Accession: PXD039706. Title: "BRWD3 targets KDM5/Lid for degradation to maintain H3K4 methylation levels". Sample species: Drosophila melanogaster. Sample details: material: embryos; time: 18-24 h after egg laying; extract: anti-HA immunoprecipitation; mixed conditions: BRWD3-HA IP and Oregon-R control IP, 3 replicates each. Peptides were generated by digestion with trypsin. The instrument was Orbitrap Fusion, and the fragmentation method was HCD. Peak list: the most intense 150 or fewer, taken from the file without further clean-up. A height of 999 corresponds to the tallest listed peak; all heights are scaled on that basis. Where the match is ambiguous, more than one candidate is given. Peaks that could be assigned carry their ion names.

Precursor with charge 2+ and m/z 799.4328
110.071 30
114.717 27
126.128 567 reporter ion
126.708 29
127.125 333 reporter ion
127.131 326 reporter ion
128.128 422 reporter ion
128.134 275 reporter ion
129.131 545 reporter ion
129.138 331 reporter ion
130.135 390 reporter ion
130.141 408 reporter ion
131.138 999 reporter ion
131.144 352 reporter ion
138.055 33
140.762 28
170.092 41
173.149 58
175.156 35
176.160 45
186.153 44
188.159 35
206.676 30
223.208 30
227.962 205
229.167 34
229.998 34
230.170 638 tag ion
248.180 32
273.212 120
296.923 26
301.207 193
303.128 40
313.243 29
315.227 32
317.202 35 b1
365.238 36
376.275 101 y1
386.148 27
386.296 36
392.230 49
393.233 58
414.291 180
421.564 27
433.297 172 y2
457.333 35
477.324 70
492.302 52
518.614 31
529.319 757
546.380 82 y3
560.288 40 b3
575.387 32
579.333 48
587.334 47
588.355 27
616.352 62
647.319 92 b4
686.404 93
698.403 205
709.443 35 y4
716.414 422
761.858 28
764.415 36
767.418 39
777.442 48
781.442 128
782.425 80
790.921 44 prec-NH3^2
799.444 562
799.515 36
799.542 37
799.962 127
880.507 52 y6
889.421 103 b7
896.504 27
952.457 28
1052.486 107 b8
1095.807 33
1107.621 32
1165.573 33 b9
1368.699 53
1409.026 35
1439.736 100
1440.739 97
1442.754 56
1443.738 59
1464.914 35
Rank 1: (tmt)-SNESAGNYIGK(tmt)
Posterior probability: 99%
Molecular formula: C63[13C]8H114N16[15N]2O23; Theoretical neutral mass: 1596.8513 Da; Error: -0.2 ppm; Matched intensity: 56%; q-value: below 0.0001; From protein: Eukaryotic translation initiation factor 4G1, isoform B (eIF4G1, A8DZ29); Species: Drosophila melanogaster